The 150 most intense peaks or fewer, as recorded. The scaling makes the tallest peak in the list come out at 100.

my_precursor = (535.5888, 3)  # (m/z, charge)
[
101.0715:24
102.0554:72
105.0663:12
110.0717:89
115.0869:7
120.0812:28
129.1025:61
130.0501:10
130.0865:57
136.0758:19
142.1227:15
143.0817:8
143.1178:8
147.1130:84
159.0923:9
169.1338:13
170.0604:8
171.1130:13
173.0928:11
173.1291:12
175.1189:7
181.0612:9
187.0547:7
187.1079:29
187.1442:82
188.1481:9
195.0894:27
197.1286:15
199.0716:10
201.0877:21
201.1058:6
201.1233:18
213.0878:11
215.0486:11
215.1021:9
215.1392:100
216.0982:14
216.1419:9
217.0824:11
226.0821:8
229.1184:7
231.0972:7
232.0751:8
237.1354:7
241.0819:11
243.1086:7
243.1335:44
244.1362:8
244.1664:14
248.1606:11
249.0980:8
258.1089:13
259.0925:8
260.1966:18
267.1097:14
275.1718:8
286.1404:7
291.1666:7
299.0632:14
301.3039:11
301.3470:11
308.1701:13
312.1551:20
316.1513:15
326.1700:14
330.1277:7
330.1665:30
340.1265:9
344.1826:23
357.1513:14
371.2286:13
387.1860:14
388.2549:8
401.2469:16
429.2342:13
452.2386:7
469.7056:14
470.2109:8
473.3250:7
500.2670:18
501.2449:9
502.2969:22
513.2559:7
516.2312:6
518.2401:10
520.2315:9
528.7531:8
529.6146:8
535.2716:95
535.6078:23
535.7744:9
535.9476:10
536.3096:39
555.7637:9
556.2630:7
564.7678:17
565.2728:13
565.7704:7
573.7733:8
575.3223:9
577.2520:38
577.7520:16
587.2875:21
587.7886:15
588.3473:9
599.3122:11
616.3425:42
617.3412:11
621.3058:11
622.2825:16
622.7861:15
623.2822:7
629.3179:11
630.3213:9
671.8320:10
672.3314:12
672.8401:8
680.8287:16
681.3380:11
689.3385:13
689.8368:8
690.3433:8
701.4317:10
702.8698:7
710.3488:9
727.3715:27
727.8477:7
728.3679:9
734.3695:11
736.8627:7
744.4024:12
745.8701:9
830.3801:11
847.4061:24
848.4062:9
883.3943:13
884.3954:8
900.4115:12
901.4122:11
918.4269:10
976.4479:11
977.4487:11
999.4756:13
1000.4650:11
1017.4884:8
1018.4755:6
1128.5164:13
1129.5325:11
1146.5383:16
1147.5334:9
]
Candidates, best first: {"LTDVAEECQNNQLK": 0.99}
Molecular formula: C65H109N19O26S; Calculated monoisotopic mass: 1603.7512 Da; Precursor error: -4.1 ppm; Matched intensity: 37%; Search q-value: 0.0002
Annotated peaks: 215.1392: b2; 147.1130: y1; 187.1442: a2; 102.0554: E immonium; 129.1025: y1-18; 130.0865: y1-17; 616.3425: y5; 330.1665: b3; 727.3715: y6-17; 847.4061: y7; 101.0715: Q immonium; 502.2969: y4; 312.1551: b3-18; 260.1966: y2; 500.2670: b5; 316.1513: TDV internal; 197.1286: b2-18; 387.1860: TDVA internal; 357.1513: QNN internal; 429.2342: b4; 371.2286: y3-17; 744.4024: y6; 629.3179: b6; 977.4487: y8 iso1; 617.3412: y5 iso1; 976.4479: y8; 599.3122: y5-17; 830.3801: y7-17; 630.3213: b6 iso1; 216.1419: b2 iso1; 848.4062: y7 iso1; 188.1481: a2 iso1; 388.2549: y3; 286.1404: DVA internal; 330.1277: AEE internal

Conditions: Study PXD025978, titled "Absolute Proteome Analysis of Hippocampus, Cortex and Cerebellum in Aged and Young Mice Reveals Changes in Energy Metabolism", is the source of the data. Origin (species): Mus musculus. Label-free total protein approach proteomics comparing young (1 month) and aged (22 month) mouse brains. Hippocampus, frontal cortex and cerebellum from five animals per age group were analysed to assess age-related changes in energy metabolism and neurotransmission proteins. Experimental condition: strain: C57BL/10J; extract: SDS lysate, MED FASP LysC and trypsin digest. The protease here was trypsin. The fragmentation method was HCD, and the measurements were made on Q Exactive HF.